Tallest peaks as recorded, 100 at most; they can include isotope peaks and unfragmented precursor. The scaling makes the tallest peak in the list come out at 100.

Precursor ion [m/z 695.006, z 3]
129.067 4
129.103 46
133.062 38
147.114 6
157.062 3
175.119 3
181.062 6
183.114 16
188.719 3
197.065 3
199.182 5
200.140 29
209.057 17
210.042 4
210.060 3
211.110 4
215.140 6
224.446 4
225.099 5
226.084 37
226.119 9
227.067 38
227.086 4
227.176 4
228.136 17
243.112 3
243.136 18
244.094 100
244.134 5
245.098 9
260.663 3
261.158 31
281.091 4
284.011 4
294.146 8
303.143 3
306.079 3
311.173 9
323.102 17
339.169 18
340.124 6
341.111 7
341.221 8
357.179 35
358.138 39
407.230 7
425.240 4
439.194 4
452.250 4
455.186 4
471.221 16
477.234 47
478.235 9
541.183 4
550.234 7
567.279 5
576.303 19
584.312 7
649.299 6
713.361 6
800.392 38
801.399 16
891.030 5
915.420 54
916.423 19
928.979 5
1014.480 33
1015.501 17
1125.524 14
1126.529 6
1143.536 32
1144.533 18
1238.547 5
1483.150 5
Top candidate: DQNLENLIEVN(deam)SHVSENK 0.99
Chemical formula: C86H139N25O35
Monoisotopic mass: 2081.9865 Da
Cleavages seen: 12 of 17
Protein's organism: Homo sapiens
Precursor neutral mass: 2081.996 Da
Stretches of unproven order: D1-Q2, E5-I8, S15-E16
Marked peaks: y1-H2O 129.103, y1 147.114, internal-LI-CO 199.182, internal-NL-CO 200.140, internal-LE-CO 215.140, internal-SH 225.099, b2-H2O 226.084, b2-NH3 227.067, b2-H2O iso1 227.086, internal-LI 227.176, internal-NL 228.136, internal-QN 243.112, internal-LE 243.136, b2 244.094, y2-NH3 244.134, b2 iso1 245.098, y2 261.158, internal-NLE-H2O 339.169, b3-H2O 340.124, b3-NH3 341.111, internal-NLI 341.221, internal-NLE 357.179, b3 358.138, internal-VN(deam)SH 439.194, b4 471.221, y4 477.234, y4 iso1 478.235, y5 576.303, y6 713.361, y7 800.392, y7 iso1 801.399, y8 915.420, y8 iso1 916.423, y9 1014.480, y10-H2O 1125.524, y10-H2O iso1 1126.529, y10 1143.536, y10 iso1 1144.533

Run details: The sample was prepared from Homo sapiens. Proteolysis was carried out with trypsin. Fragmented by HCD.